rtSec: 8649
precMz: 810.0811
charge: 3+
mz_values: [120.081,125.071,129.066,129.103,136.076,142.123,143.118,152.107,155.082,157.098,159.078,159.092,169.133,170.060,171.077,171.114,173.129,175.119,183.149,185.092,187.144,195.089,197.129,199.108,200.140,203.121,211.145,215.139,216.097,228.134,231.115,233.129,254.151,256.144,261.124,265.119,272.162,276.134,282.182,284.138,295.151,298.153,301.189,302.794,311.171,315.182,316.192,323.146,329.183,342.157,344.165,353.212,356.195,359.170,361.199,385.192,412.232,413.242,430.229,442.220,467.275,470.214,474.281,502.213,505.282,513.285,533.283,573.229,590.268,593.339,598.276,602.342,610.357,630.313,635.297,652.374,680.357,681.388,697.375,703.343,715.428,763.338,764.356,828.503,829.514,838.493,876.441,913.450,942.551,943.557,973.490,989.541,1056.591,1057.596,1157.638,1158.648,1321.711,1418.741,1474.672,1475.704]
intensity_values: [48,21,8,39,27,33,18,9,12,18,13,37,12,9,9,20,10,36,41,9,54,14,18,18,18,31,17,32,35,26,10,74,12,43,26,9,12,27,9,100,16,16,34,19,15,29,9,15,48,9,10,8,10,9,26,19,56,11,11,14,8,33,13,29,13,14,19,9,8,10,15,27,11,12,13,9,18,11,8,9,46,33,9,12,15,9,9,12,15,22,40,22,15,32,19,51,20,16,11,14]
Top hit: ITGGITPWKPTSTDPIGAGHFQF (0.90)
PTMs: none | Formula: C113H166N28O32 | Calculated monoisotopic mass: 2427.2223 Da | Intensity explained: 21% | Cleavages seen: 8 of 22 | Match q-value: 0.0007 | Protein: Exported protein (PMI2870, B4EZB0) | Residues: 148-170 | Organism: Proteus mirabilis | Observed mass: 2427.221 Da | Specificity: one end was not made by the enzyme | Order not fixed by the main ion series: I1-T2, I5-K9, P10-D14, G17-A18, G19-F23
Labelled peaks: 187.144: a2, 120.081: imm. F, 329.183: b4, 973.490: y9, 159.092: imm. W, 301.189: a4, 763.338: y7, 215.139: b2, 276.134: y2-H2O, 197.129: b2-H2O, 311.171: b4-H2O, 635.297: y5, 254.151: b3-H2O, 272.162: b3, 1474.672: y14, 876.441: y8

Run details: Species in the dataset: Candida albicans and Proteus mirabilis HI4320. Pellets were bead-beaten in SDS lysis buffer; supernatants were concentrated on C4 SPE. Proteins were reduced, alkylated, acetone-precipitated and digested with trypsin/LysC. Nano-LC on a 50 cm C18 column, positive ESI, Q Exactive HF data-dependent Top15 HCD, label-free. Proteolysis was carried out with trypsin. Source instrument: Q Exactive HF.